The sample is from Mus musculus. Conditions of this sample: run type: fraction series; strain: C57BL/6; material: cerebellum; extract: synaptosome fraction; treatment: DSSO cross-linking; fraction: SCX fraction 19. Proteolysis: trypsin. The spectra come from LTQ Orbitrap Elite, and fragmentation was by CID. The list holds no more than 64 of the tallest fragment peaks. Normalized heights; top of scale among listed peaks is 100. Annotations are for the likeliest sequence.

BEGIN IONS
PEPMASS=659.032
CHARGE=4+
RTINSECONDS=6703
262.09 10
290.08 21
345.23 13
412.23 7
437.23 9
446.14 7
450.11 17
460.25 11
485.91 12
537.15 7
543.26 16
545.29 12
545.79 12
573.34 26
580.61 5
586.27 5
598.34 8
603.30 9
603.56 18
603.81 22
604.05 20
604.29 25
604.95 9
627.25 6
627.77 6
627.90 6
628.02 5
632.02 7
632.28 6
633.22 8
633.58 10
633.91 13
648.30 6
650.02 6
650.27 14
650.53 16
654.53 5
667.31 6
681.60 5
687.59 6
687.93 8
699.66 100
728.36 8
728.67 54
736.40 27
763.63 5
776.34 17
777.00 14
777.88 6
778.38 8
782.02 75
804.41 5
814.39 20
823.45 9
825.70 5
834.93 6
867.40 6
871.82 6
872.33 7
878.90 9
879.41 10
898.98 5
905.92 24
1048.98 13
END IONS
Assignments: 345.23 y3, 460.25 y4, 573.34 y5, 736.40 y6, 437.23 y7^2+, 728.36 y12^2+, 485.91 y12^3+, 814.39 y14^2+, 543.26 y14^3+, 586.27 y15^3+, 648.30 y16^3+, 667.31 y17^3+, 1048.98 y18^2+, 699.66 y18^3+, 728.67 y19^3+, 782.02 y20^3+, 290.08 b2, 450.11 b3, 537.15 b4, 687.59 b17^3+, 763.63 b19^3+, 871.82 b15-H2O^2+, 262.09 a2, 654.53 p-H2O^4+, 687.93 b17^3+ 13C, 872.33 b15-H2O^2+ 13C
Best candidate: C[Carbamidomethyl]EC[Carbamidomethyl]SPGWEGDHC[Carbamidomethyl]TIAHYLDAVR (0.99)
Modified residues: carbamidomethylation on C1, carbamidomethylation on C3 and carbamidomethylation on C12
Molecular formula: C110H161N33O37S3
Backbone bonds with an ion: 13 of 21
Protein match: Teneurin-1 (Tenm1, Q9WTS4)
Location: 740-761
Organism: Mus musculus
Neutral mass: 2632.099 Da
Order not fixed by the main ion series: C1-E2, G9-D10, H11-A15, A20-R22